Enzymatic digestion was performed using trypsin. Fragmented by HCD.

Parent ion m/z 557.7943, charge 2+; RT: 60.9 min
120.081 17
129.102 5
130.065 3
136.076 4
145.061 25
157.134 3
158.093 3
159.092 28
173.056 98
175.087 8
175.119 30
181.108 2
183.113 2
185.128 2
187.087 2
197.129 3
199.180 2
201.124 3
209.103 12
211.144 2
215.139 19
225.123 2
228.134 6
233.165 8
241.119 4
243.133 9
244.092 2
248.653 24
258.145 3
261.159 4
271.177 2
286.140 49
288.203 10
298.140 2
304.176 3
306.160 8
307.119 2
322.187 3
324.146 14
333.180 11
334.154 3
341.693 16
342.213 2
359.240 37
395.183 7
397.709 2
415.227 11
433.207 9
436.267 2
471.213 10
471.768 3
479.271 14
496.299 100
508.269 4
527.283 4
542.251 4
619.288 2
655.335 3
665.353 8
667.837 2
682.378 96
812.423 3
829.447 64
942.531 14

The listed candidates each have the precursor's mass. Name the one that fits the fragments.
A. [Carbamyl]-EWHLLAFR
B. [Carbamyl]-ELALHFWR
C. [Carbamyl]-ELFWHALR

C = [Carbamyl]-ELFWHALR.

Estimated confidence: almost certain, 99%
Ions assigned:
| m/z | ion |
|---|---|
| 120.081 | Imm-F |
| 145.061 | a1 |
| 157.134 | internal AL-CO |
| 158.093 | y1-NH3 |
| 159.092 | Imm-W |
| 173.056 | b1 |
| 175.119 | y1 |
| 181.108 | internal HA-CO |
| 185.128 | internal AL |
| 209.103 | internal HA |
| 233.165 | internal LF-CO |
| 248.653 | y4 2+ |
| 258.145 | a2 |
| 261.159 | internal LF |
| 271.177 | y2-NH3 |
| 286.140 | b2 |
| 288.203 | y2 |
| 306.160 | internal FW-CO |
| 322.187 | internal HAL |
| 324.146 | internal WH |
| 333.180 | y5-NH3 2+ |
| 334.154 | internal FW |
| 341.693 | y5 2+ |
| 342.213 | y3-NH3 |
| 359.240 | y3 |
| 395.183 | internal WHA |
| 415.227 | y6 2+ |
| 433.207 | b3 |
| 471.213 | internal FWH |
| 471.768 | y7 2+ |
| 479.271 | y4-NH3 |
| 496.299 | y4 |
| 508.269 | internal WHAL |
| 542.251 | internal FWHA |
| 619.288 | b4 |
| 665.353 | y5-NH3 |
| 682.378 | y5 |
| 812.423 | y6-NH3 |
| 829.447 | y6 |
| 942.531 | y7 |